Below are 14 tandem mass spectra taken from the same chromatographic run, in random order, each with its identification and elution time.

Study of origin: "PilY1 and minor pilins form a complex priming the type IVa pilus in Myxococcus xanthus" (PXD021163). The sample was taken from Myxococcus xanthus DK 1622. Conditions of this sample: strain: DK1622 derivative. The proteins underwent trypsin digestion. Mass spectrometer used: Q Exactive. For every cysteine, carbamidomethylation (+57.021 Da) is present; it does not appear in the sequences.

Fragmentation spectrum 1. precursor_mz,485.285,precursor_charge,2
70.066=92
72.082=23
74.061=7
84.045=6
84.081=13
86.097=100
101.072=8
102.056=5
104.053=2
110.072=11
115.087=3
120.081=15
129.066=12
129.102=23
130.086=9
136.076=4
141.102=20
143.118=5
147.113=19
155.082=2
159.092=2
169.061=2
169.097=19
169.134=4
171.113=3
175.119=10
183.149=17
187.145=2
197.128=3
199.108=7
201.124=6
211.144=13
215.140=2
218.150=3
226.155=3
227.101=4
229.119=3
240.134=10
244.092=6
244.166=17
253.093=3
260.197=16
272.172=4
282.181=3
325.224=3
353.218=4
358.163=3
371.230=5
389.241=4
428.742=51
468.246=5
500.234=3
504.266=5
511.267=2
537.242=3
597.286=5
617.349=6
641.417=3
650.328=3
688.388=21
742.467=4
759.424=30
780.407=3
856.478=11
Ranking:
1) LPAALDELK [99%]
Interpreted peaks: imm. P = 70.066, imm. E-H2O = 84.045, imm. K-NH3 = 84.081, imm. L/I = 86.097, imm. E = 102.056, y1-H2O = 129.102, y1-NH3 = 130.086, int(PA-CO) = 141.102, y1 = 147.113, int(PA) = 169.097, a2 = 183.149, int(LD-CO) = 201.124, b2 = 211.144, int(LD) = 229.119, int(PAA) = 240.134, y2 = 260.197, b3 = 282.181, a4 = 325.224, b4 = 353.218, int(LDE) = 358.163, y3-H2O = 371.230, y3 = 389.241, y8++ = 428.742, int(PAALD) = 468.246, y4 = 504.266, int(PAALDE) = 597.286, y5 = 617.349, y6 = 688.388, y7 = 759.424, y8 = 856.478
RT (min): 54.6

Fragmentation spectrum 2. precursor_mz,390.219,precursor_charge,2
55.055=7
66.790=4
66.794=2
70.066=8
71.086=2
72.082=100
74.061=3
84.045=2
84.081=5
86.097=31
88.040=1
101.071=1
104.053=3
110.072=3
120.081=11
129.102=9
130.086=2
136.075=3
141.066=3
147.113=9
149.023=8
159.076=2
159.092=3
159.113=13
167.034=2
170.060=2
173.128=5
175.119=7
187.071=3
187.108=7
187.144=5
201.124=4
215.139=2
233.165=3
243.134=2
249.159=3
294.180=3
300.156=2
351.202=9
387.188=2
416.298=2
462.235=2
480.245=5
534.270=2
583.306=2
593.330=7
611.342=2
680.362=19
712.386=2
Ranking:
1) VSLEGFK [99%]
Interpreted peaks: imm. V = 72.082, imm. E-H2O = 84.045, imm. K-NH3 = 84.081, imm. L/I = 86.097, imm. F = 120.081, y1-H2O = 129.102, y1-NH3 = 130.086, y1 = 147.113, int(EG-CO) = 159.076, a2 = 159.113, int(SL-CO) = 173.128, int(EG) = 187.071, b2 = 187.108, int(SL) = 201.124, int(LE-CO) = 215.139, int(LE) = 243.134, y2 = 294.180, int(LEG) = 300.156, y3 = 351.202, int(SLEG) = 387.188, y4-H2O = 462.235, y4 = 480.245, y5 = 593.330, y6 = 680.362
RT (min): 39.0

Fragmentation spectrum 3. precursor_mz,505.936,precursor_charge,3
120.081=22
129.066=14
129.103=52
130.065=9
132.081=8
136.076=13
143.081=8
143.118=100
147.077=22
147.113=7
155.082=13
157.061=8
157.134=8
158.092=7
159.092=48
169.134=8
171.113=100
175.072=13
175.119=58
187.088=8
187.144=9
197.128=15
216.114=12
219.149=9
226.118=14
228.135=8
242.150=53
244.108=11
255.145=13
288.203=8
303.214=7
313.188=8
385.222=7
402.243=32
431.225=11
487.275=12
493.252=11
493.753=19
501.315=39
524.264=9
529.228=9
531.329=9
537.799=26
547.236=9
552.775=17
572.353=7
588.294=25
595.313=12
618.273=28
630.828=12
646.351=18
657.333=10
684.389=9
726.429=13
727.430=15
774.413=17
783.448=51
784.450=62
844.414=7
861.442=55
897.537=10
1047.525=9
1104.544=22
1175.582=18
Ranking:
1) VAAVAGWSQDEVKR [99%]
Interpreted peaks: int(AG) = 129.066, int(AA) = 143.081, a2 = 143.118, y1-NH3 = 158.092, imm. W = 159.092, b2 = 171.113, y1 = 175.119, int(GW-CO) = 216.114, int(VAG) = 228.135, b3 = 242.150, int(GW) = 244.108, y2 = 303.214, int(AAVA) = 313.188, y7++ = 431.225, y8++ = 524.264, y4 = 531.329, y9++ = 552.775, y10++ = 588.294, y5 = 646.351, y6 = 774.413, y7-NH3 = 844.414, y7 = 861.442, y8 = 1047.525, y9 = 1104.544, y10 = 1175.582
RT (min): 34.1

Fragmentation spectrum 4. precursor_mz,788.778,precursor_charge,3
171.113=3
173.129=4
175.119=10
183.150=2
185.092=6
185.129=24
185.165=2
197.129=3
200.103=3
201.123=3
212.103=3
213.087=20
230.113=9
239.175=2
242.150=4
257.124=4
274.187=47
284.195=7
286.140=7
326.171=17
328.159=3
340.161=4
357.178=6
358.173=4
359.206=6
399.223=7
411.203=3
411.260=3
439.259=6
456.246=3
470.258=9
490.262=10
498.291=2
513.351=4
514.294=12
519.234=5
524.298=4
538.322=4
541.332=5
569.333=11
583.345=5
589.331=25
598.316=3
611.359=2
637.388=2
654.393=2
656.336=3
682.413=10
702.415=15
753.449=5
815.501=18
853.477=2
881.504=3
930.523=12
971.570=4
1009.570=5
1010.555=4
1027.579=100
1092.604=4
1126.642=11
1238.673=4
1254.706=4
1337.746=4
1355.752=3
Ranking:
1) ALVDGLLAQQTQVPDLIVTDVR [99%]
Interpreted peaks: int(GL) = 171.113, int(VT-CO) = 173.129, y1 = 175.119, int(PD-CO) = 185.092, b2 = 185.129, int(VP) = 197.129, int(AQ) = 200.103, int(VT) = 201.123, int(QT-H2O) = 212.103, int(PD) = 213.087, int(QT) = 230.113, int(QQ) = 257.124, y2 = 274.187, b3 = 284.195, int(DGL) = 286.140, int(PDL) = 326.171, int(AQQ) = 328.159, int(QQT-H2O) = 340.161, int(QQT) = 358.173, b4 = 399.223, int(PDLI) = 439.259, b5 = 456.246, y4 = 490.262, y9++ = 514.294, int(PDLIV) = 538.322, a6 = 541.332, b6 = 569.333, y5 = 589.331, b7 = 682.413, y6 = 702.415, b8 = 753.449, y7 = 815.501, b9 = 881.504, y8 = 930.523, b10 = 1009.570, y9-NH3 = 1010.555, y9 = 1027.579, b11-H2O = 1092.604, y10 = 1126.642, b12 = 1238.673, y11 = 1254.706, b13 = 1337.746, y12 = 1355.752
RT (min): 101.9

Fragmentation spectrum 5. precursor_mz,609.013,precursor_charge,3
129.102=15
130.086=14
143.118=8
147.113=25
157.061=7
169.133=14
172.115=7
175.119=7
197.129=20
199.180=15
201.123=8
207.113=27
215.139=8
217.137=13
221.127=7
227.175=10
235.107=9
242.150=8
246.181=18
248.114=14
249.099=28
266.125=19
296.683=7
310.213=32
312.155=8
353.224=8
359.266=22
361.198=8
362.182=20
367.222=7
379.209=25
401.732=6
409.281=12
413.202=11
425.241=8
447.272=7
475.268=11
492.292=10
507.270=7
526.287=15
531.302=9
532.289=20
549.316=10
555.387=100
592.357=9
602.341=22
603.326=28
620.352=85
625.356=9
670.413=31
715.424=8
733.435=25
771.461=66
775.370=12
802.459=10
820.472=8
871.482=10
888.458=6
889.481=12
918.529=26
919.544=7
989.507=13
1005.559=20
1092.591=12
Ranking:
1) QHLIGALSSFTDPVLVK [99%]
Interpreted peaks: y1-H2O = 129.102, y1-NH3 = 130.086, y1 = 147.113, int(PV-CO) = 169.133, int(PV) = 197.129, int(LI-CO) = 199.180, int(LS) = 201.123, int(SF-CO) = 207.113, int(LI) = 227.175, int(SF) = 235.107, int(IGA) = 242.150, y2 = 246.181, b2-H2O = 248.114, b2-NH3 = 249.099, b2 = 266.125, int(PVL) = 310.213, int(DPV) = 312.155, y3 = 359.266, b3-H2O = 361.198, b3-NH3 = 362.182, b7++ = 367.222, b3 = 379.209, b8-H2O++ = 401.732, int(PVLV) = 409.281, int(TDPV) = 413.202, int(DPVL) = 425.241, b4-NH3 = 475.268, b4 = 492.292, b5-H2O = 531.302, b5-NH3 = 532.289, b5 = 549.316, y5 = 555.387, a6 = 592.357, b6-H2O = 602.341, b6 = 620.352, y6 = 670.413, b7-H2O = 715.424, b7 = 733.435, y7 = 771.461, b8-H2O = 802.459, b8 = 820.472, b9-H2O = 889.481, y8 = 918.529, y9 = 1005.559, y10 = 1092.591
RT (min): 81.6

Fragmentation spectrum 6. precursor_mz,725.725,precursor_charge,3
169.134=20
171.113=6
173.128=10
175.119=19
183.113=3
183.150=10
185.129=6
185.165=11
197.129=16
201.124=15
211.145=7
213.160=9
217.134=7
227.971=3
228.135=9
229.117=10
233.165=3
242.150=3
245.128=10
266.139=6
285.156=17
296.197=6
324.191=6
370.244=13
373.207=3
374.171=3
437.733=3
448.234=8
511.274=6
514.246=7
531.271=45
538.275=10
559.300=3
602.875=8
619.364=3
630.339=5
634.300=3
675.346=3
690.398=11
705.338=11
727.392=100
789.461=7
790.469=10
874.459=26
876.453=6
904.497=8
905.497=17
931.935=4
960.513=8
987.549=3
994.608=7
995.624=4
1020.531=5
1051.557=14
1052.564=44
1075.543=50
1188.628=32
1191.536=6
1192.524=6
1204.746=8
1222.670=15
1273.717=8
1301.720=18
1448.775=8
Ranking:
1) IALRDYLDDLLFPVPMQR [99%]
Interpreted peaks: int(PV-CO) = 169.134, y1 = 175.119, b2 = 185.129, int(PV) = 197.129, int(LD-CO) = 201.124, int(FP-CO) = 217.134, int(LD) = 229.117, int(FP) = 245.128, y4++ = 266.139, y7++ = 437.733, y4-NH3 = 514.246, y4 = 531.271, b9++ = 538.275, y5 = 630.339, y6 = 727.392, y7 = 874.459, b8 = 960.513, y8 = 987.549, b9 = 1075.543, b10 = 1188.628, a11 = 1273.717, b11 = 1301.720, b12 = 1448.775
RT (min): 115.7

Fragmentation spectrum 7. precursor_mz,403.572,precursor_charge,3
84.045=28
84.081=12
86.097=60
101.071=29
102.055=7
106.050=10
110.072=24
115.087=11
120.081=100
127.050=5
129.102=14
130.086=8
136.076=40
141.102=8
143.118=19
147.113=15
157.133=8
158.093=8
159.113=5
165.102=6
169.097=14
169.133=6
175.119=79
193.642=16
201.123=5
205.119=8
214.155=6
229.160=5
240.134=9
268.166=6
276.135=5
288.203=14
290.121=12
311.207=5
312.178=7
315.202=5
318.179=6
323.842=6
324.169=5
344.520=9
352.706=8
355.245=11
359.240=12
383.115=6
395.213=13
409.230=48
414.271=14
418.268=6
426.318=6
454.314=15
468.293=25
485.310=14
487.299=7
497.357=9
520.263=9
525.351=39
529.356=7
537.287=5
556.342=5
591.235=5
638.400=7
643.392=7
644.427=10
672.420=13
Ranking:
1) RVVVAFQPHR [99%]
Interpreted peaks: imm. Q-NH3 = 84.045, imm. Q = 101.071, imm. H = 110.072, b2-NH3++ = 120.081, y1-NH3 = 158.093, y1 = 175.119, y3++ = 205.119, y2 = 312.178, int(VAF) = 318.179, b3 = 355.245, y3 = 409.230, a4 = 426.318, b4 = 454.314, a5 = 497.357, y4-NH3 = 520.263, b5 = 525.351, y4 = 537.287, a6 = 644.427, b6 = 672.420
RT (min): 24.5

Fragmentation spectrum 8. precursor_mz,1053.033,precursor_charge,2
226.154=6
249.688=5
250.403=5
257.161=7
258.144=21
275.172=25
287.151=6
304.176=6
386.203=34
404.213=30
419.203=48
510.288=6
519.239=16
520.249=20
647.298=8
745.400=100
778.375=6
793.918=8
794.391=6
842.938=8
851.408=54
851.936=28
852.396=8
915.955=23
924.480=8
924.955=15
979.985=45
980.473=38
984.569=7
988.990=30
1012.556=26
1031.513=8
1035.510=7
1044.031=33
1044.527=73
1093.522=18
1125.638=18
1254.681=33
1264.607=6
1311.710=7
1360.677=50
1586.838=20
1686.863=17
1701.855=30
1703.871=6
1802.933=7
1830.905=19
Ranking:
1) FRDTPKPGILEGFQDEQK [99%]
Interpreted peaks: int(PK) = 226.154, y2-H2O = 257.161, y2-NH3 = 258.144, y2 = 275.172, b2-NH3 = 287.151, b2 = 304.176, y3-H2O = 386.203, y3 = 404.213, b3 = 419.203, int(PGILE) = 510.288, y4 = 519.239, b4 = 520.249, y5 = 647.298, b6 = 745.400, b14++ = 793.918, b16++ = 915.955, b17++ = 979.985, b9 = 1012.556, parent-H2O++ = 1044.031, parent-NH3++ = 1044.527, y9 = 1093.522, b10 = 1125.638, b11 = 1254.681, b12 = 1311.710, y12 = 1360.677, b14 = 1586.838, y15 = 1686.863, b15 = 1701.855, b16 = 1830.905
RT (min): 48.4

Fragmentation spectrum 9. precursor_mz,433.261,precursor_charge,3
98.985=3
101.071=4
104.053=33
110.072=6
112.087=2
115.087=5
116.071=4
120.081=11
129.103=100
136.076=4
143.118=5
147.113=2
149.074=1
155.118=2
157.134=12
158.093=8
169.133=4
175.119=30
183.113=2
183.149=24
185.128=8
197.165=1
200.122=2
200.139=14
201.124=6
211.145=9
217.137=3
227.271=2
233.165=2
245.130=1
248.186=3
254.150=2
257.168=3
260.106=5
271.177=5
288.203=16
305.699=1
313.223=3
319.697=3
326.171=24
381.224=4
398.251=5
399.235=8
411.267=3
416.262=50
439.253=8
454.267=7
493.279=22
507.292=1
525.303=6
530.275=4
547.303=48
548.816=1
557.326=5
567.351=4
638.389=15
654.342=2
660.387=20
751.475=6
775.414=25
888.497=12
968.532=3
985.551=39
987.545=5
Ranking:
1) IAKPLDLMQLR [99%]
Interpreted peaks: imm. Q = 101.071, imm. M = 104.053, imm. R-NH3 = 112.087, a2 = 157.134, y1-NH3 = 158.093, y1 = 175.119, int(PL-CO) = 183.149, b2 = 185.128, y3-NH3++ = 200.122, int(AK) = 200.139, int(PL) = 211.145, int(LM-CO) = 217.137, int(LM) = 245.130, int(MQ) = 260.106, y2-NH3 = 271.177, y2 = 288.203, b3 = 313.223, b6++ = 319.697, int(PLD) = 326.171, y3-H2O = 398.251, y3-NH3 = 399.235, y3 = 416.262, int(PLDL) = 439.253, int(KPLD) = 454.267, y8++ = 493.279, y4-NH3 = 530.275, y4 = 547.303, y9-NH3++ = 548.816, y9++ = 557.326, b6 = 638.389, y5 = 660.387, b7 = 751.475, y6 = 775.414, y7 = 888.497, y8-NH3 = 968.532, y8 = 985.551
RT (min): 63.2

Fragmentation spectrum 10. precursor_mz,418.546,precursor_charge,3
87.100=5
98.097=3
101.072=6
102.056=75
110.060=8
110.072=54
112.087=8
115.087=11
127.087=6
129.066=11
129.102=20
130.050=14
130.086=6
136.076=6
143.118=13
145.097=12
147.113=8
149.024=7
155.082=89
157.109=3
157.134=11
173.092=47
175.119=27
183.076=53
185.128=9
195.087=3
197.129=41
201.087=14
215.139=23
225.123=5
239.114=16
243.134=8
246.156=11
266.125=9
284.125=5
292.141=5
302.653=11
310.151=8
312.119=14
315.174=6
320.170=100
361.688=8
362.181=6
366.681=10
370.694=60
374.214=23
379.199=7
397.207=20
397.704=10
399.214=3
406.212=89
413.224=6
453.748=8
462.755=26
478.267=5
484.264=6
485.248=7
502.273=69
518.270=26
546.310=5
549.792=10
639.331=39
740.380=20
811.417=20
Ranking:
1) EAEIATHQQAR [99%]
Interpreted peaks: imm. Q = 101.072, a1 = 102.056, imm. H = 110.072, imm. R-NH3 = 112.087, y1-H2O = 157.109, int(IA-CO) = 157.134, a2 = 173.092, y1 = 175.119, b2-H2O = 183.076, int(IA) = 185.128, b2 = 201.087, int(EI-CO) = 215.139, int(EI-H2O) = 225.123, int(TH) = 239.114, int(EI) = 243.134, y2 = 246.156, int(HQ) = 266.125, int(ATH-H2O) = 292.141, int(ATH) = 310.151, b3-H2O = 312.119, y5++ = 320.170, y6-H2O++ = 361.688, y6-NH3++ = 362.181, y6++ = 370.694, y3 = 374.214, y7-H2O++ = 397.207, y7++ = 406.212, y8-H2O++ = 453.748, y8++ = 462.755, y4-H2O = 484.264, y4-NH3 = 485.248, y4 = 502.273, y9-H2O++ = 518.270, y5 = 639.331, y6 = 740.380, y7 = 811.417
RT (min): 7.5

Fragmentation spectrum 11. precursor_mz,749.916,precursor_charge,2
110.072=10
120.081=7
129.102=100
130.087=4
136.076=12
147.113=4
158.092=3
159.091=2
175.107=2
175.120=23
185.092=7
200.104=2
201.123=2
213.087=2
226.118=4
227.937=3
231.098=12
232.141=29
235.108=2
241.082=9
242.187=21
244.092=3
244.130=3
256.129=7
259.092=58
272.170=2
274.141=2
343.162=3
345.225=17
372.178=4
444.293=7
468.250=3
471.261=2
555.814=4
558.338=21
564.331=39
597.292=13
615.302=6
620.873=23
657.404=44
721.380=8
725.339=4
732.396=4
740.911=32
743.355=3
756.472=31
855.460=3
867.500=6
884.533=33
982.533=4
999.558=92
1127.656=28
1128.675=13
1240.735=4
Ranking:
1) EEIKDQVVNVIGR [99%]
Interpreted peaks: y1-NH3 = 158.092, y1 = 175.120, a2 = 231.098, y2 = 232.141, b2-H2O = 241.082, int(IK) = 242.187, int(DQ) = 244.092, int(KD) = 244.130, b2 = 259.092, int(DQV) = 343.162, y3 = 345.225, b3 = 372.178, y4 = 444.293, y10-NH3++ = 555.814, y5 = 558.338, y10++ = 564.331, b5-H2O = 597.292, b5 = 615.302, y11++ = 620.873, y6 = 657.404, parent-H2O++ = 740.911, b6 = 743.355, y7 = 756.472, y8-NH3 = 867.500, y8 = 884.533, y9-NH3 = 982.533, y9 = 999.558, y10 = 1127.656, y11 = 1240.735
RT (min): 47.1

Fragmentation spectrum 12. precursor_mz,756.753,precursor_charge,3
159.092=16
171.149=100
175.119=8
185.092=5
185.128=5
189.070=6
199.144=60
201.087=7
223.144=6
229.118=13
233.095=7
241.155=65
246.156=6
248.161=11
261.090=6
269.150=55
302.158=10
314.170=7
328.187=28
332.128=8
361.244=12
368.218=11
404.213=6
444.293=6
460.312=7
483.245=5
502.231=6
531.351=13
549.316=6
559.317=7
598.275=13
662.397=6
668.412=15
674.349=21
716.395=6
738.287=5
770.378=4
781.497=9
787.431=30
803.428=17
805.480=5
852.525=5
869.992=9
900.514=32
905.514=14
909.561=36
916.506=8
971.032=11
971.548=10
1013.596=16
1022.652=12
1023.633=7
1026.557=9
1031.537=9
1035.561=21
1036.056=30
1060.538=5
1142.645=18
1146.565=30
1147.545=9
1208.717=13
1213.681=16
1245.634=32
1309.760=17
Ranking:
1) VVEMAETAKTWLGALHAVLTK [99%]
Interpreted peaks: imm. W = 159.092, a2 = 171.149, int(AL) = 185.128, b2 = 199.144, int(AE) = 201.087, int(VE) = 229.118, int(EM-CO) = 233.095, y2 = 248.161, int(EM) = 261.090, b3 = 328.187, int(EMA) = 332.128, y3 = 361.244, y4 = 460.312, y5 = 531.351, y6 = 668.412, y7 = 781.497, y15++ = 805.480, y8 = 852.525, y16++ = 869.992, y17++ = 905.514, y9 = 909.561, y18++ = 971.032, y10 = 1022.652, y19-H2O++ = 1026.557, y19++ = 1035.561, y19++ 13C = 1036.056, b10 = 1060.538, y11 = 1208.717, y12 = 1309.760
RT (min): 109.7

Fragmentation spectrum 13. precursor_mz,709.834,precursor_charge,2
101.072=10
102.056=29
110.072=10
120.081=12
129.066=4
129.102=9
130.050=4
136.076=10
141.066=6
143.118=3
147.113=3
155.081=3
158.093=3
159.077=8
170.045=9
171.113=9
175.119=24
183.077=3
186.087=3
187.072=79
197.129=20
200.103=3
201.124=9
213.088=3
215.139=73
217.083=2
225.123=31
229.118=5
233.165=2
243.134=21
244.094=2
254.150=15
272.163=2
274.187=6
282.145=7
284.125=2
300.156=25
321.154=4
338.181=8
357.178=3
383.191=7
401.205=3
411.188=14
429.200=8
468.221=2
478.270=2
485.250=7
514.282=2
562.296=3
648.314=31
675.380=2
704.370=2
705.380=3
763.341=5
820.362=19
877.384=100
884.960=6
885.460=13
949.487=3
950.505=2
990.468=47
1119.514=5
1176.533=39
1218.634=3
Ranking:
1) ELGELGGDYFYR [99%]
Interpreted peaks: a1 = 102.056, imm. F = 120.081, imm. Y = 136.076, int(LG-CO) = 143.118, y1-NH3 = 158.093, int(GE-CO) = 159.077, int(LG) = 171.113, y1 = 175.119, int(GE) = 187.072, a2 = 215.139, b2-H2O = 225.123, b2 = 243.134, a3 = 272.163, b3-H2O = 282.145, b3 = 300.156, y2-NH3 = 321.154, y2 = 338.181, int(GELG) = 357.178, a4 = 401.205, b4-H2O = 411.188, b4 = 429.200, y3-NH3 = 468.221, y3 = 485.250, y4 = 648.314, y5 = 763.341, y6 = 820.362, y7 = 877.384, y8 = 990.468, y9 = 1119.514, y10 = 1176.533
RT (min): 65.3

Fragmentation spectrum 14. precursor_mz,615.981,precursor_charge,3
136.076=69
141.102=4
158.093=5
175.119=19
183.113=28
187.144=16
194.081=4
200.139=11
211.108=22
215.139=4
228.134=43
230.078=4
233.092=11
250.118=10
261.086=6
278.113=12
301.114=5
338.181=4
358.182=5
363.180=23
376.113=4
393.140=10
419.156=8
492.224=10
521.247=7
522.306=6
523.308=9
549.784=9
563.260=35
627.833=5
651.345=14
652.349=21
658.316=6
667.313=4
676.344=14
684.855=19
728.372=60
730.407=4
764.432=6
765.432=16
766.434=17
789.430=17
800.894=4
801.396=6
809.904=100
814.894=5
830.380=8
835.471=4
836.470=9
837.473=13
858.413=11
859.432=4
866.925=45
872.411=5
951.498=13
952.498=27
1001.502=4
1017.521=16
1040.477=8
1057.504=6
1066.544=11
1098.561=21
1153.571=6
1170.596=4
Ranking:
1) LNYSNRPPDLIAEGMR [99%]
Interpreted peaks: imm. Y = 136.076, y1-NH3 = 158.093, y1 = 175.119, a2 = 200.139, b2-NH3 = 211.108, b2 = 228.134, int(NY-CO) = 250.118, int(NY) = 278.113, int(SNR) = 358.182, y3 = 363.180, y4 = 492.224, int(YSNR) = 521.247, y10++ = 549.784, y5 = 563.260, y11++ = 627.833, y6 = 676.344, y12++ = 684.855, y13++ = 728.372, y7 = 789.430, y14-H2O++ = 800.894, y14-NH3++ = 801.396, y14++ = 809.904, y15-NH3++ = 858.413, y15++ = 866.925, y9 = 1001.502, b9-NH3 = 1040.477, b9 = 1057.504, y10 = 1098.561, b10-NH3 = 1153.571, b10 = 1170.596
RT (min): 54.2